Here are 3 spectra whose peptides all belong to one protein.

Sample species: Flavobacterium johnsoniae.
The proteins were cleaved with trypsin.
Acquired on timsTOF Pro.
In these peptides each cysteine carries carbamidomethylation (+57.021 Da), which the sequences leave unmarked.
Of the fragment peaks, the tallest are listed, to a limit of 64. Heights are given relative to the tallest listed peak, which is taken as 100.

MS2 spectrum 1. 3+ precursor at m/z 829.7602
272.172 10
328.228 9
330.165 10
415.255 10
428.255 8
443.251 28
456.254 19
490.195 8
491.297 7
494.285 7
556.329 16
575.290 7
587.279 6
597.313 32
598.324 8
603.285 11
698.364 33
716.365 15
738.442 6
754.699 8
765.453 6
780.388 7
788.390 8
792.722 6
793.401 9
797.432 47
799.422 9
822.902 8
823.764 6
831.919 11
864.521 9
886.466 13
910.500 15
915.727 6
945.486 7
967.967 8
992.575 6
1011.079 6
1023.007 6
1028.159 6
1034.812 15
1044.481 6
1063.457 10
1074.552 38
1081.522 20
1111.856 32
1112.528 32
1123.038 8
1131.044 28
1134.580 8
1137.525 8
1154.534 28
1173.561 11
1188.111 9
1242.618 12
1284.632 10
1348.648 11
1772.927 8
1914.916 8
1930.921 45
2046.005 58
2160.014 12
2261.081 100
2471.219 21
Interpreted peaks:
272.172 y(2)
597.313 y(5)
698.364 y(6)
797.432 y(7)
910.500 y(8)
886.466 y(15)++
1023.007 y(17)++
2160.014 y(18)
2261.081 y(19)
1131.044 y(19)++
328.228 b(3)
443.251 b(4)
556.329 b(5)
716.365 b(6)
780.388 y(7)-NH3
1914.916 y(16)-NH3
1154.534 b(10)-H2O
415.255 a(4)
823.764 p-H2O+++
330.165 internal LTD
490.195 internal TDLC
Top candidate: ILTDLCIDNNIEYIVTSTHPR (99%)

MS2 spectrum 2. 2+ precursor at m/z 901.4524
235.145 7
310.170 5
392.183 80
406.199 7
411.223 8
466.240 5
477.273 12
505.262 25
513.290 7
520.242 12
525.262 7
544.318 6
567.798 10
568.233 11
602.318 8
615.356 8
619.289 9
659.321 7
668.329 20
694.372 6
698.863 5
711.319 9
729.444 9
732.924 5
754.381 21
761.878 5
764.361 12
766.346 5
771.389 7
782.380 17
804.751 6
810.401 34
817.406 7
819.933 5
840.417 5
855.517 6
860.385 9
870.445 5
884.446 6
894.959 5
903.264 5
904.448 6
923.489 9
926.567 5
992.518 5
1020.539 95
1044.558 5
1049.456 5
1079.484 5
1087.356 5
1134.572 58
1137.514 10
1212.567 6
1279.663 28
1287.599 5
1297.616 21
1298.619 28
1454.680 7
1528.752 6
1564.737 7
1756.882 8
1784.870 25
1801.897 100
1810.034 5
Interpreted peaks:
310.170 y(2)
411.223 y(3)
525.262 y(4)
810.401 y(7)
923.489 y(8)
1020.539 y(9)
1134.572 y(10)
567.798 y(10)++
819.933 y(14)++
392.183 b(3)
505.262 b(4)
668.329 b(5)
782.380 b(6)
992.518 b(8)
761.878 y(13)-NH3++
764.361 b(6)-H2O
235.145 a(2)
477.273 a(4)
754.381 a(6)
1801.897 p
406.199 internal EIY
520.242 internal EIYN
Top candidate: YVEIYNPLGDLNTYK (99%)

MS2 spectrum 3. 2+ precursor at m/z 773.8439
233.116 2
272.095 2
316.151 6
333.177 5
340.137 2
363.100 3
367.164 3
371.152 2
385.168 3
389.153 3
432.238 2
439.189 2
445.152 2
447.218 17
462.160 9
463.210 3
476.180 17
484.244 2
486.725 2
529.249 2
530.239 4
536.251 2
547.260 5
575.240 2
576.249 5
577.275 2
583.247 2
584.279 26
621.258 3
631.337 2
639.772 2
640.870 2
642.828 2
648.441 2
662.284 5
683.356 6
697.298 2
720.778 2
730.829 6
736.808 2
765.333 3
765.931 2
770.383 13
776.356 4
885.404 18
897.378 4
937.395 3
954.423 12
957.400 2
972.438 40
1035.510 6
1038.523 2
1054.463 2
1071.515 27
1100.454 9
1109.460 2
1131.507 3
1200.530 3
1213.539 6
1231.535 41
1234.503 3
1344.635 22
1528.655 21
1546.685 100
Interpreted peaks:
447.218 y(4)
584.279 y(5)
683.356 y(6)
770.383 y(7)
885.404 y(8)
972.438 y(9)
486.725 y(9)++
1071.515 y(10)
536.251 y(10)++
1231.535 y(11)
1344.635 y(12)
316.151 b(3)
476.180 b(4)
575.240 b(5)
662.284 b(6)
1100.454 b(10)
954.423 y(9)-H2O
1054.463 y(10)-NH3
1213.539 y(11)-H2O
765.333 p-NH3++
1546.685 p
Top candidate: SDLCVSDSVHGNEK (99%)

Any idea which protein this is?
Hypothetical lipoprotein (Fjoh_1351, A5FK82).

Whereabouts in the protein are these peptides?
ILTDLCIDNNIEYIVTSTHPR (138-158), YVEIYNPLGDLNTYK (184-198), SDLCVSDSVHGNEK (201-214).

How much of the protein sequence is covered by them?
Coverage = 50/239 residues = 21%.